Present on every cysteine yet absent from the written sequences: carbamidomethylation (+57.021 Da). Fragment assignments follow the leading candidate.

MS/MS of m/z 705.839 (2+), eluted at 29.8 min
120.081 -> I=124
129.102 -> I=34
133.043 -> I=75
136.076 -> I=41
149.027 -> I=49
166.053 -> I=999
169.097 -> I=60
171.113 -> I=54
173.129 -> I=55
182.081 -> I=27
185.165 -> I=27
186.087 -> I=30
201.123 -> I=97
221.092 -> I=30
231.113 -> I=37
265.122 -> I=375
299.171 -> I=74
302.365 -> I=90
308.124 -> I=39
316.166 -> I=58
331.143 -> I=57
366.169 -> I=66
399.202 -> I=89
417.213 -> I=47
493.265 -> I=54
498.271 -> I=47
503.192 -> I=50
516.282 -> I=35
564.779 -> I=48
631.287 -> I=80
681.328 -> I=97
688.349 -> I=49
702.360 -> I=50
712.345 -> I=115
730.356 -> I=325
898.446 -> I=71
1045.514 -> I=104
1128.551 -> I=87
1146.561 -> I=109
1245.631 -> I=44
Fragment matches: 166.053 -> y(1) +M[+15.9949]; 265.122 -> y(2) +V; 366.169 -> y(3) +T; 681.328 -> y(6) +PAF; 171.113 -> b(2) +LG; 331.143 -> b(3) +C; 503.192 -> b(5) +GD; 631.287 -> b(6) +K; 730.356 -> b(7) +V; 898.446 -> b(9) +PA; 1045.514 -> b(10) +F; 1146.561 -> b(11) +T; 1245.631 -> b(12) +V; 201.123 -> y(2)-CH4SO; 712.345 -> b(7)-H2O; 1128.551 -> b(11)-H2O; 564.779 -> b(11)-H2O++; 702.360 -> a(7); 169.097 -> PA internal; 316.166 -> PAF internal; 417.213 -> PAFT internal; 516.282 -> PAFTV internal; 120.081 -> immonium F; 133.043 -> immonium C(cam)
Proposed sequence: LGCGDKVPAFTVM[+15.9949] (confidence 0.90)
Calculated mass: 1409.6683 Da
Matched intensity: 81%
Bond coverage: 9 of 12
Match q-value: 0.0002

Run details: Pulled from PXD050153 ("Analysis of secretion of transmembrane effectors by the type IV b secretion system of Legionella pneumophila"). The sample was taken from Legionella pneumophila. Peptides were generated by digestion with trypsin. The spectra come from Q Exactive, and fragmentation was by HCD.